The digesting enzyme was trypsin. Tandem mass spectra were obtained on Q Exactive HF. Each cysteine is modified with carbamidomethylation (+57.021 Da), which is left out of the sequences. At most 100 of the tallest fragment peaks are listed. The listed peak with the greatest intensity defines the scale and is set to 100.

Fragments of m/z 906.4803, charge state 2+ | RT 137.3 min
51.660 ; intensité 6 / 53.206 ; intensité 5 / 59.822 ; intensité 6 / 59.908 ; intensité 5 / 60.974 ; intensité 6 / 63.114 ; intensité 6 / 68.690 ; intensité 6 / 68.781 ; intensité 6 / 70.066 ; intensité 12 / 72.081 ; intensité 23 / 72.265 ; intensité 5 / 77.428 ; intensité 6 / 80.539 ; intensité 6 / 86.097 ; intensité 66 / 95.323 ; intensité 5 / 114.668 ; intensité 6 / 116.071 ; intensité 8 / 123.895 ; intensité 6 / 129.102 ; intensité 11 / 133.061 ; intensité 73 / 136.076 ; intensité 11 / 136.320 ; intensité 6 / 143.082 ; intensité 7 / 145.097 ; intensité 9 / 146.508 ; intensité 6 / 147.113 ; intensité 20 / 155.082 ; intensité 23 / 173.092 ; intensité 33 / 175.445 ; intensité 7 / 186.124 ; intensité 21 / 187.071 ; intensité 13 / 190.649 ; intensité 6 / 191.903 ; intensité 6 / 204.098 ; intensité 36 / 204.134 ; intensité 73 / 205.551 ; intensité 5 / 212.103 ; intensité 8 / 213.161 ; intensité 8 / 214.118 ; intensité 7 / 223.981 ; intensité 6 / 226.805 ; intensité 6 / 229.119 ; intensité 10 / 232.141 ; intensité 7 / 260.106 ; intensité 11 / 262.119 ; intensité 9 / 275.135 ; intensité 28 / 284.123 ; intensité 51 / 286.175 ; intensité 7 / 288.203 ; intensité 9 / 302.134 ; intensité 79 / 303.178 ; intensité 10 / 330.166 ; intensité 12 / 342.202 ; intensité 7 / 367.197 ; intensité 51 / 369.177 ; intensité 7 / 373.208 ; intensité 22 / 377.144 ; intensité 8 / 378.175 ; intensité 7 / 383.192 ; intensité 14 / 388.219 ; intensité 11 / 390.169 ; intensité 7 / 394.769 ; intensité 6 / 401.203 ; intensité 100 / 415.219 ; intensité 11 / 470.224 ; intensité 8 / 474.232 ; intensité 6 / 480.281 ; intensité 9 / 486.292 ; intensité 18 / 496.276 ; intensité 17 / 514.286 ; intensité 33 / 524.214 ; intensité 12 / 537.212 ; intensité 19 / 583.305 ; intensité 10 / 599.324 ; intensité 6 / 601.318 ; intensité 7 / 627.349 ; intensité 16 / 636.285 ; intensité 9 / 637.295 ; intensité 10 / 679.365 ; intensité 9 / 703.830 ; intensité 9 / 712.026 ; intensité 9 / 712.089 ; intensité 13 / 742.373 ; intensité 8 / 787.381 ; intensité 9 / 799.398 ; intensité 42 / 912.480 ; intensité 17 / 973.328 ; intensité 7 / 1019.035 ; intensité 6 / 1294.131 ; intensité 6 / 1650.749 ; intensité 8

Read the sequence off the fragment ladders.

Precursor (2+) at m/z 906.4803: neutral mass 1810.946 Da.

y ions: C-terminus first, starting mass water plus a proton (19.018):
y1 147.113: +128.095 = K
y2 204.134: +57.021 = G
y3 367.197: +163.063 = Y
y4 480.281: +113.084 = L/I
y5 627.349: +147.068 = F
y6 742.373: +115.024 = D
y7 799.398: +57.025 = G
y8 912.480: +113.082 = L/I
Remainder from the last y ion to MH+: 899.47 = a stretch of undetermined residues

b series, read from the N-terminus, beginning at a proton (1.007):
b2 173.092: +172.085 = possibly A + T
b3 302.134: +129.042 = E
b4 401.203: +99.069 = V
b5 514.286: +113.083 = L/I
b6 601.318: +87.032 = S
b ion 787.381: +186.063 = possibly W, or A + D, or E + G

From b 787.381, y 912.480 and the neutral mass: 113.10 = L/I

The steps fix [172.085 Da]EVLS[186.063 Da]LLGDFLYGK, where a mass stands for residues that they leave open. Any L could be I.

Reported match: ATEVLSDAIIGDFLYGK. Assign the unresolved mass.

AT weighs 172.085, for the gap of 172.085.
DA weighs 186.064, for the gap of 186.063.
Peptide mass: 1810.935 Da (calculated).

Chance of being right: 90%
What each peak is:
147.113 → y_1+
204.134 → y_2+
367.197 → y_3+
480.281 → y_4+
627.349 → y_5+
742.373 → y_6+
799.398 → y_7+
912.480 → y_8+
173.092 → b_2+
302.134 → b_3+
401.203 → b_4+
514.286 → b_5+
601.318 → b_6+
787.381 → b_8+
129.102 → y_1-H2O+
186.124 → y_2-H2O+
155.082 → b_2-H2O+
284.123 → b_3-H2O+
383.192 → b_4-H2O+
496.276 → b_5-H2O+
583.305 → b_6-H2O+
145.097 → a_2+
373.208 → a_4+
486.292 → a_5+
187.071 → int DA
213.161 → int VL
229.119 → int EV
330.166 → int TEV
342.202 → int EVL
415.219 → int VLSD
72.081 → Imm-V
86.097 → Imm-L/I
136.076 → Imm-Y